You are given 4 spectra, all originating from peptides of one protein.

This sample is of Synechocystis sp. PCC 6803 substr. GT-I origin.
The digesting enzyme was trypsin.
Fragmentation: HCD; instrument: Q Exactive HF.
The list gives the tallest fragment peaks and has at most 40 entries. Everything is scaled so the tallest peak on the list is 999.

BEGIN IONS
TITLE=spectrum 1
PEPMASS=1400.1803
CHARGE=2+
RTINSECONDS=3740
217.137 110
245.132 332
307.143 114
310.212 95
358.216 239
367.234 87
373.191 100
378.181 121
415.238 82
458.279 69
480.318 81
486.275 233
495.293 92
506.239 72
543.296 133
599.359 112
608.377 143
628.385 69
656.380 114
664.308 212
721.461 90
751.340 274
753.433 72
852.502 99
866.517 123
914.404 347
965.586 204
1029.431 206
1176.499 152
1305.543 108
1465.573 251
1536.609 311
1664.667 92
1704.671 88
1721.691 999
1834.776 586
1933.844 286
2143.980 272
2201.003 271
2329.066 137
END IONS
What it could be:
1. IMILGAGPIVIGQAC[Carbamidomethyl]EFDYSGTQAC[Carbamidomethyl]K (confidence 0.99)
Fragment annotation:
- 217.137: a2
- 245.132: b2
- 307.143: y2
- 310.212: PIV internal
- 358.216: b3
- 367.234: GPIV internal
- 378.181: y3
- 415.238: MILG internal
- 480.318: PIVIG internal
- 506.239: y4
- 599.359: b6
- 608.377: PIVIGQ internal
- 628.385: a7
- 656.380: b7
- 664.308: y6
- 751.340: y7
- 753.433: b8
- 866.517: b9
- 914.404: y8
- 965.586: b10
- 1029.431: y9
- 1176.499: y10
- 1305.543: y11
- 1465.573: y12
- 1536.609: y13
- 1664.667: y14
- 1704.671: y15-NH3
- 1721.691: y15
- 1834.776: y16
- 1933.844: y17
- 2143.980: y19
- 2201.003: y20
- 2329.066: y22

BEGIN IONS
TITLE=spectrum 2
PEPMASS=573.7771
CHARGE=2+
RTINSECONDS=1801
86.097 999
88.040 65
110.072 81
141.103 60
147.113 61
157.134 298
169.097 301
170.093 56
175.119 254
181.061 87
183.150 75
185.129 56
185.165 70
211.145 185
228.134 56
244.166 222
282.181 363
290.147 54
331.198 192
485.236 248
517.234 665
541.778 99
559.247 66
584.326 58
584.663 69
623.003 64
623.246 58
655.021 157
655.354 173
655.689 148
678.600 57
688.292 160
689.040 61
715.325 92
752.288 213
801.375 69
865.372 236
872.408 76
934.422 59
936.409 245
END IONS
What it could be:
1. LPAIEM[Oxidation]GEDR (confidence 0.99)
Fragment annotation:
- 86.097: immonium L/I
- 88.040: immonium D
- 141.103: PA-CO internal
- 157.134: AI-CO internal
- 169.097: PA internal
- 175.119: y1
- 183.150: a2
- 185.129: AI internal
- 211.145: b2
- 282.181: b3
- 290.147: y2
- 485.236: y9-CH4SO++
- 517.234: y9++
- 541.778: p-CH4SO++
- 559.247: y5-CH4SO
- 623.246: y5
- 688.292: y6-CH4SO
- 752.288: y6
- 801.375: y7-CH4SO
- 865.372: y7
- 872.408: y8-CH4SO
- 936.409: y8

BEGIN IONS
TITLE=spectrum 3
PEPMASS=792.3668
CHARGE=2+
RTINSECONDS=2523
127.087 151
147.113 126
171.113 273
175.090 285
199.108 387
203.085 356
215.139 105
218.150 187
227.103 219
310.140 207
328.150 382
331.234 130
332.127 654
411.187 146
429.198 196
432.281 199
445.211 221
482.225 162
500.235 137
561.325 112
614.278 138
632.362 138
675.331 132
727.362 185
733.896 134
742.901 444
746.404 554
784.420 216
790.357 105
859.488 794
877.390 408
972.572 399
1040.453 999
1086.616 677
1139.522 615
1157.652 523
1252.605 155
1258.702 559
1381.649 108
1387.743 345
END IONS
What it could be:
1. AMEIVYSDEELER (confidence 0.99)
Fragment annotation:
- 175.090: a2
- 203.085: b2
- 332.127: b3
- 445.211: b4
- 675.331: y5
- 790.357: y6
- 877.390: y7
- 1040.453: y8
- 1139.522: y9
- 1252.605: y10
- 1381.649: y11

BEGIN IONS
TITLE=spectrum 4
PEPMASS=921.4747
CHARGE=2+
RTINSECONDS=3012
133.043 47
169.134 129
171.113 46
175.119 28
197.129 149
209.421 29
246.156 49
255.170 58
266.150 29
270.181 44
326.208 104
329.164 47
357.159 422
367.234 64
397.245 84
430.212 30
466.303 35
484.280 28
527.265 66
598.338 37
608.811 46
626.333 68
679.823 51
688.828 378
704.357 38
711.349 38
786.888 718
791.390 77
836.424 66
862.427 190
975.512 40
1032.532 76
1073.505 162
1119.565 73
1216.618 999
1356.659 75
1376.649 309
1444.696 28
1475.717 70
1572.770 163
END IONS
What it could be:
1. IGVPVC[Carbamidomethyl]PSGIASSIEEAR (confidence 0.99)
Fragment annotation:
- 133.043: immonium C(cam)
- 169.134: VP-CO internal
- 171.113: b2
- 175.119: y1
- 197.129: VP internal
- 246.156: y2
- 270.181: b3
- 357.159: PVC[Carbamidomethyl] internal
- 367.234: b4
- 466.303: b5
- 598.338: a6
- 608.811: y12++
- 626.333: b6
- 679.823: y13-H2O++
- 688.828: y13++
- 704.357: y6
- 786.888: y15++
- 791.390: y7
- 836.424: y16++
- 862.427: y8
- 975.512: y9
- 1032.532: y10
- 1119.565: y11
- 1216.618: y12
- 1376.649: y13
- 1475.717: y14
- 1572.770: y15

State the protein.
Carbamoyl phosphate synthase large chain (carB, Q55756).

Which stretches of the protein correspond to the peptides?
IMILGAGPIVIGQACEFDYSGTQACK (10-35), LPAIEMGEDR (120-129), IGVPVCPSGIASSIEEAR (139-156), AMEIVYSDEELER (731-743).

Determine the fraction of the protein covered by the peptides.
67 of 1081 residues; coverage 6%.